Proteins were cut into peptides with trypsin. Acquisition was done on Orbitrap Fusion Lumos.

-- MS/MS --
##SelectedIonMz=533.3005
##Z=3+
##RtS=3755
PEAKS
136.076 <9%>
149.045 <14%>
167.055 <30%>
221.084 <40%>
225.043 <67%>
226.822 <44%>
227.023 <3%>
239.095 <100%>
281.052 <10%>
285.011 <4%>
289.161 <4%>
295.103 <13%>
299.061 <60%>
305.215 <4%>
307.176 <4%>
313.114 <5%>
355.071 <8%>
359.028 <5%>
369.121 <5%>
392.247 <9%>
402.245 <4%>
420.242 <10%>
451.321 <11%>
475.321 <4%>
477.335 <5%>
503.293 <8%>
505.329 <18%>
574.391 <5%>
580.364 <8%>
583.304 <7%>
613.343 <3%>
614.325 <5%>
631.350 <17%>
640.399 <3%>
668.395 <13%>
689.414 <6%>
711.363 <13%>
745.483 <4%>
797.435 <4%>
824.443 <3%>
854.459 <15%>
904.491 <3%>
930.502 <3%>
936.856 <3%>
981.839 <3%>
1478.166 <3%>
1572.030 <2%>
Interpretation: [+304.2071]-SIYEGIQTINR
Confidence: 0.99
Elemental formula: C64[13C]7H117N17[15N]2O22
Precursor mass error: +0.0 ppm
Intensity explained: 20%
Backbone bonds with an ion: 9 of 10
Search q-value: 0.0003
Measured neutral mass: 1596.880 Da
Order not shown by the fragments: N10-R11
Peak identities: y2 (289.161), y3 (402.245), y4 (503.293), y5 (631.350), y8 (930.502), b1 (392.247), b2 (505.329), b3 (668.395), b4 (797.435), b5 (854.459), y5-H2O (613.343), y5-NH3 (614.325), y5-H2O++ (307.176), a2 (477.335), a3 (640.399), Imm-Y (136.076), whole tag (305.215)